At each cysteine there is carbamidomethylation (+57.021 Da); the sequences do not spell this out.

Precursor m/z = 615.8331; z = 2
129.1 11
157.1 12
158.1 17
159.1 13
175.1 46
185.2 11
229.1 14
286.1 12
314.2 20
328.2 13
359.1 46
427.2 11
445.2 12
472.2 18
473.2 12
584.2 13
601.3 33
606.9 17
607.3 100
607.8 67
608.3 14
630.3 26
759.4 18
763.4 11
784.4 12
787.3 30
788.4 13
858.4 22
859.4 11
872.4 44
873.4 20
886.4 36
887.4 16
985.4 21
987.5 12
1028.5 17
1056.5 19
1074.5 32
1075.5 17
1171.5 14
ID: RSDLEWVVAR, almost certain
Calculated monoisotopic mass: 1229.6517 Da; Mass error: -0.0 ppm; Intensity explained: 73%; Backbone bonds with an ion: 9 of 9; From protein: Alpha-glucosidase (Tery_4624, Q10VX8); Organism: Trichodesmium erythraeum; Stretches of unproven order: none
Fragment matches:
129.1 11 a1
157.1 12 y1-H2O
158.1 17 y1-NH3
159.1 13 n/a
175.1 46 y1
185.2 11 n/a
229.1 14 y2-NH3
286.1 12 n/a
314.2 20 n/a
328.2 13 y3-NH3
359.1 46 b3
427.2 11 y4-NH3
445.2 12 n/a
472.2 18 b4
473.2 12 n/a
584.2 13 b5-NH3
601.3 33 b5
606.9 17 precursor-H2O^2
607.3 100 n/a
607.8 67 precursor-NH3^2
608.3 14 n/a
630.3 26 y5
759.4 18 y6
763.4 11 n/a
784.4 12 n/a
787.3 30 b6
788.4 13 b6 isotope
858.4 22 a7
859.4 11 n/a
872.4 44 y7
873.4 20 y7 isotope
886.4 36 b7
887.4 16 b7 isotope
985.4 21 b8
987.5 12 y8
1028.5 17 a9
1056.5 19 b9
1074.5 32 y9
1075.5 17 y9 isotope
1171.5 14 n/a

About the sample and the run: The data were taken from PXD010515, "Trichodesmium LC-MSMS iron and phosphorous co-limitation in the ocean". Species sampled: Trichodesmium erythraeum IMS101. Conditions of this sample: strain: IMS101. The proteins had been digested by trypsin. Acquired on Orbitrap Fusion. MS2 resolution: low (0.5 m/z tolerance).